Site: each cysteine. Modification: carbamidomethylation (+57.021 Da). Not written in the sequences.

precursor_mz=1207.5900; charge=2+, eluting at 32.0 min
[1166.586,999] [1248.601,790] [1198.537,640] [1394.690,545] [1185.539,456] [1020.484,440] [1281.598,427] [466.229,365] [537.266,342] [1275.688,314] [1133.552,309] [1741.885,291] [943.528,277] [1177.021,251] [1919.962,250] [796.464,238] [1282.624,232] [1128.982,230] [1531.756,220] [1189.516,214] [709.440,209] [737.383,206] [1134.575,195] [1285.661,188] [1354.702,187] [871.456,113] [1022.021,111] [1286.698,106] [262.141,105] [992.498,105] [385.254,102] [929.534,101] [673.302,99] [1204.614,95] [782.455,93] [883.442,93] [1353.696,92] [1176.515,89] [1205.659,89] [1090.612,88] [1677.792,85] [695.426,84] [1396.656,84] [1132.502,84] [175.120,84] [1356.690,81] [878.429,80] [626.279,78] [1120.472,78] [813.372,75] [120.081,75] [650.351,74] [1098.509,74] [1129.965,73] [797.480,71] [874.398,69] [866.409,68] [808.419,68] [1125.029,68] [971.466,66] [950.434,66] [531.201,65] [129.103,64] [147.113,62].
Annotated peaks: 147.113 [y_1 +K] | 262.141 [y_2 +D] | 466.229 [y_4 +GF] | 537.266 [y_5 +A] | 650.351 [y_6 +L] | 737.383 [y_7 +S] | 808.419 [y_8 +A] | 1166.586 [y_11 +PNF] | 1281.598 [y_12 +D] | 1394.690 [y_13 +I] | 1531.756 [y_14 +H] | 1741.885 [y_16 +PL] | 871.456 [y_16++] | 673.302 [b_6] | 883.442 [b_8 +PL] | 1020.484 [b_9 +H] | 1133.552 [b_10 +I] | 1248.601 [b_11 +D] | 1677.792 [b_15] | 129.103 [y_1-H2O] | 1098.509 [y_20-H2O++] | 866.409 [b_8-NH3] | 874.398 [b_16-NH3++] | 992.498 [a_9] | 120.081 [F immonium]
First choice: LSGDWNPLHIDPNFASLAGFDK (99%)
Mods: none
Matched intensity: 50%
Bond coverage: 12 of 21
Protein's organism: Homo sapiens

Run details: Species of origin: Homo sapiens. Sample details: run type: fraction series; strain: HEK293; material: cells; fraction: 07. Protease for the digest: trypsin. These are HCD spectra.